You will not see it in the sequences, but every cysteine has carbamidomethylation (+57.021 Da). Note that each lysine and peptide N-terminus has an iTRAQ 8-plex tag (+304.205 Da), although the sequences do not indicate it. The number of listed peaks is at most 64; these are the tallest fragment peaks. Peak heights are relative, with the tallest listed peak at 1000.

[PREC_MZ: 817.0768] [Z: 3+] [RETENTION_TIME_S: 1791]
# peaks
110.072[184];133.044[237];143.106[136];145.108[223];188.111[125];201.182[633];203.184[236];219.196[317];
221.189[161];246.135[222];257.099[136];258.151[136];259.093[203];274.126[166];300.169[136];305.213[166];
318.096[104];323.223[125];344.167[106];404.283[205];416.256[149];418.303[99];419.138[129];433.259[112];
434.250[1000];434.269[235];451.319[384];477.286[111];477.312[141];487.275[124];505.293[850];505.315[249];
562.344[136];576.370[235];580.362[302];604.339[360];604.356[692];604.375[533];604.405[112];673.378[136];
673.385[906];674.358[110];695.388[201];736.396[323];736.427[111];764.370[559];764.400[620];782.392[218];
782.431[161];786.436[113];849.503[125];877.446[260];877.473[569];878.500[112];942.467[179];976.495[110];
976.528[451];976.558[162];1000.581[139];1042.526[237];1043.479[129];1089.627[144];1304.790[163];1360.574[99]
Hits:
#1 EAVCIVLSDDTCSDEK | 99%
Chemical formula: C87[13C]14H169N25[15N]2O38S2 | Calculated mass: 2448.1974 Da | Precursor mass error: +4.6 ppm | Matched intensity: 43% | Bond coverage: 13 of 15 | Protein match: Transitional endoplasmic reticulum ATPase (Vcp, P46462) | Location: 66-81 | Observed mass: 2448.209 Da | Order not shown by the fragments: S8-D10
Marked peaks: 434.250: b1; 505.293: b2; 604.356: b3; 764.400: b4; 877.473: b5; 451.319: y1; 736.396: a4; 580.362: y2; 133.044: imm(C(cam)); 576.370: a3; 695.388: y3; 942.467: y5; 305.213: intact tag; 976.558: b6; 782.431: y4; 1089.627: b7; 562.344: y2-H2O; 419.138: internal SDDT; 1043.479: y6; 487.275: b2-H2O; 318.096: internal SDD; 1360.574: y9

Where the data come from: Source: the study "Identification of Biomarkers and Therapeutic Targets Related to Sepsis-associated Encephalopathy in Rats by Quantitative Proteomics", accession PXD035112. The sample was sourced from Rattus norvegicus. Experimental condition: strain: Sprague-Dawley; material: whole brain tissue; time: 24 h after surgery; mixed groups: cecal ligation and puncture sepsis and sham surgery. Protease: trypsin. MS/MS acquired on TripleTOF 5600.